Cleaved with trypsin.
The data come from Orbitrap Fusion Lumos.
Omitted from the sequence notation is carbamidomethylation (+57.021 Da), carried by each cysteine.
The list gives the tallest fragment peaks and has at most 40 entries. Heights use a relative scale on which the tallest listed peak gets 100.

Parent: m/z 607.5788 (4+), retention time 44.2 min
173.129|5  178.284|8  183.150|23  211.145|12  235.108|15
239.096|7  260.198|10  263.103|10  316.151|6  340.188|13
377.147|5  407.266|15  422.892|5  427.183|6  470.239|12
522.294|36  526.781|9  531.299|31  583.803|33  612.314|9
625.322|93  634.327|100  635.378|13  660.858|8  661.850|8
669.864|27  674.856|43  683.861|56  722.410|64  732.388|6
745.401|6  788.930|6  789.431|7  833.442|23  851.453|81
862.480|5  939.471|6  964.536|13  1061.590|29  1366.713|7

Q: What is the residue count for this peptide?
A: It contains 21 residues.

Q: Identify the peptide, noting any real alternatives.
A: DFNKPVTHINTVPIESLDFLK
Estimated confidence: very high

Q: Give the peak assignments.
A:
| m/z | ion |
|---|---|
| 634.327 | b11++ |
| 625.322 | b11-H2O++ |
| 851.453 | y7 |
| 722.410 | y6 |
| 683.861 | b12++ |
| 674.856 | b12-H2O++ |
| 522.294 | y4 |
| 583.803 | b10++ |
| 531.299 | y9++ |
| 1061.590 | y9 |
| 183.150 | internal-PI-CO |
| 833.442 | y7-H2O |
| 235.108 | a2 |
| 407.266 | y3 |
| 340.188 | internal-PIE |
| 964.536 | y8 |
| 635.378 | y5 |
| 470.239 | b8++ |
| 211.145 | internal-PI |
| 263.103 | b2 |
| 260.198 | y2 |
| 526.781 | b9++ |
| 1366.713 | b12 |
| 789.431 | b14++ isotope |
| 939.471 | b8 |
| 732.388 | b13++ |
| 788.930 | b14++ |
| 316.151 | internal-SLD |
| 377.147 | b3 |

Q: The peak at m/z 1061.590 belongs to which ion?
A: m/z: 1061.590 | Ion: y9 | Description: the last 9 residues (PIESLDFLK), charge 1+

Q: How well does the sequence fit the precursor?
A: The expected m/z is 607.5784, making the error +0.6 ppm.